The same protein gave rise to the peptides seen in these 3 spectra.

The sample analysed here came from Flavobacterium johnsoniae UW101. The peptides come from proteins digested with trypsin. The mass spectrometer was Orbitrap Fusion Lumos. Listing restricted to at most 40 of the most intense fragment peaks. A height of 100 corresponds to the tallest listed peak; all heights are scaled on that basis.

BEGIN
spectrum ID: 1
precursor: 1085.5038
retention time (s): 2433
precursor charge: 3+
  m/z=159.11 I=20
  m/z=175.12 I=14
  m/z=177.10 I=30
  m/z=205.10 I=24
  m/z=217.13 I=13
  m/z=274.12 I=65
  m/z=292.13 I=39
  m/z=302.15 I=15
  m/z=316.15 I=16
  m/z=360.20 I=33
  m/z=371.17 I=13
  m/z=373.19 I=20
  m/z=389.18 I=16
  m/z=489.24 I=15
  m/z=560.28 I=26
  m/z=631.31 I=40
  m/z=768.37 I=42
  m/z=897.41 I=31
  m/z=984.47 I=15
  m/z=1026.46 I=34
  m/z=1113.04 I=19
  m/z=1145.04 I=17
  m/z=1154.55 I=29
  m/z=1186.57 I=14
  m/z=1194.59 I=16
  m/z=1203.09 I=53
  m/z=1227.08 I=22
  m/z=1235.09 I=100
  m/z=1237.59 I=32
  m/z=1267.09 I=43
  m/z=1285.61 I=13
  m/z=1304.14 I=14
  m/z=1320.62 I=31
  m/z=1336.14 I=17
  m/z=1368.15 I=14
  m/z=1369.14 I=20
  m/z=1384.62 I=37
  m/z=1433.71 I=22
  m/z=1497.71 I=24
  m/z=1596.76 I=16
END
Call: GFSVETTPFGSIENQVIM[Oxidation]M[Oxidation]KEEHAAEGQR
Probability correct: 99%
Peaks accounted for: y1 at 175.12, a2 at 177.10, b2 at 205.10, b3-H2O at 274.12, b3 at 292.13, internal-PFG at 302.15, internal-SVE at 316.15, y3 at 360.20, b4-H2O at 373.19, internal-PFGS at 389.18, y4 at 489.24, y5 at 560.28, y6 at 631.31, y7 at 768.37, y8 at 897.41, y9 at 1026.46, y20-CH4SO²⁺ at 1113.04, y20²⁺ at 1145.04, y10 at 1154.55, y22-CH4SO²⁺ at 1235.09, y11-CH4SO at 1237.59, y22²⁺ at 1267.09, y24-CH4SO²⁺ at 1336.14, y24²⁺ at 1368.15, y12-CH4SO at 1384.62, y13-CH4SO at 1497.71

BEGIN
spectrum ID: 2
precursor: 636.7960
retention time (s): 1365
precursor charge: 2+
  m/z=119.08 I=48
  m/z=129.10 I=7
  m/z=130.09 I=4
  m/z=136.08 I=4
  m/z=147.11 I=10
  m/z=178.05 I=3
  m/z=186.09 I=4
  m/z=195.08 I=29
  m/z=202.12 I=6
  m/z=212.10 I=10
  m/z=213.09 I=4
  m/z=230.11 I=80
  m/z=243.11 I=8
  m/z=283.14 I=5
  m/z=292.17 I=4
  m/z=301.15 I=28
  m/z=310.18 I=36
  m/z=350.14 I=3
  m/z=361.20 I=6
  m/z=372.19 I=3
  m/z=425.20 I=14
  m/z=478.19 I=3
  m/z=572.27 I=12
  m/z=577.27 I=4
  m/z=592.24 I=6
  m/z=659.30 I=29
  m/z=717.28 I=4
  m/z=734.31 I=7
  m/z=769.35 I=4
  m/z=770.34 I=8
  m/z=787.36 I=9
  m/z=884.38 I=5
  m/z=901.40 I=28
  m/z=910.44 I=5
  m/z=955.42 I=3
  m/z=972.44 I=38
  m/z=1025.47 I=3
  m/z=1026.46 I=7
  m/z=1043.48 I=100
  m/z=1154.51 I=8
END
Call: TQAANQSFDYK
Probability correct: 99%
Peaks accounted for: y1-H2O at 129.10, y1-NH3 at 130.09, imm. Y at 136.08, y1 at 147.11, internal-AN at 186.09, a2 at 202.12, b2-H2O at 212.10, b2-NH3 at 213.09, b2 at 230.11, internal-NQ at 243.11, b3-H2O at 283.14, y2-H2O at 292.17, b3 at 301.15, y2 at 310.18, internal-SFD at 350.14, b4 at 372.19, y3 at 425.20, internal-QSFD at 478.19, y4 at 572.27, y10-H2O²⁺ at 577.27, y5 at 659.30, y6-H2O at 769.35, y6-NH3 at 770.34, y6 at 787.36, y7-NH3 at 884.38, y7 at 901.40, y8-NH3 at 955.42, y8 at 972.44, y9-H2O at 1025.47, y9-NH3 at 1026.46, y9 at 1043.48, y10-NH3 at 1154.51

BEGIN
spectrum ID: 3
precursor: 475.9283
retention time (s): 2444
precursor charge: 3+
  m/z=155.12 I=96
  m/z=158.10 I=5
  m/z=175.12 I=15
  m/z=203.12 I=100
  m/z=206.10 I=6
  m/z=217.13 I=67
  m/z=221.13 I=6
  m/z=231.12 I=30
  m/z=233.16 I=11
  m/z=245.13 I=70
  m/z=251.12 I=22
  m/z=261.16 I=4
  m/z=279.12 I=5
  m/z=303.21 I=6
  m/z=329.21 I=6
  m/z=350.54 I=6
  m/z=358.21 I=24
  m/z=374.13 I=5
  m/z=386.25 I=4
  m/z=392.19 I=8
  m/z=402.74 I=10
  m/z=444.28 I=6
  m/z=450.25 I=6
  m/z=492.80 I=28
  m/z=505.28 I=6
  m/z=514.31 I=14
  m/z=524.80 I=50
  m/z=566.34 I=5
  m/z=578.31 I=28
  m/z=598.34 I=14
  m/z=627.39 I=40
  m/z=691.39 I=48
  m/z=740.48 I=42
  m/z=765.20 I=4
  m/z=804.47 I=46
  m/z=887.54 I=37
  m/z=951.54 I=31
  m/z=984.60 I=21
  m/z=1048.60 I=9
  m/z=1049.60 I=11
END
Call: VMFPFIIQM[Oxidation]KR
Probability correct: 99%
Peaks accounted for: y1 at 175.12, a2 at 203.12, internal-FP-CO at 217.13, b2 at 231.12, internal-FI-CO at 233.16, internal-FP at 245.13, internal-MF-CO at 251.12, internal-FI at 261.16, internal-MF at 279.12, y2 at 303.21, internal-PFI at 358.21, y3-CH4SO at 386.25, internal-FPF at 392.19, y6²⁺ at 402.74, y3 at 450.25, y8-CH4SO²⁺ at 492.80, internal-FPFI at 505.28, y4-CH4SO at 514.31, y8²⁺ at 524.80, y9-CH4SO²⁺ at 566.34, y4 at 578.31, y9²⁺ at 598.34, y5-CH4SO at 627.39, y5 at 691.39, y6-CH4SO at 740.48, y6 at 804.47, y7-CH4SO at 887.54, y7 at 951.54, y8-CH4SO at 984.60, y8 at 1048.60, y8 iso1 at 1049.60

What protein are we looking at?
Hemerythrin HHE cation binding domain protein (Fjoh_4057, A5FCK3).

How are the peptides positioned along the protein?
TQAANQSFDYK (61-71), VMFPFIIQMKR (139-149), GFSVETTPFGSIENQVIMMKEEHAAEGQR (154-182).

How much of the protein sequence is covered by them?
Together they cover 51 out of 243 residues (21%).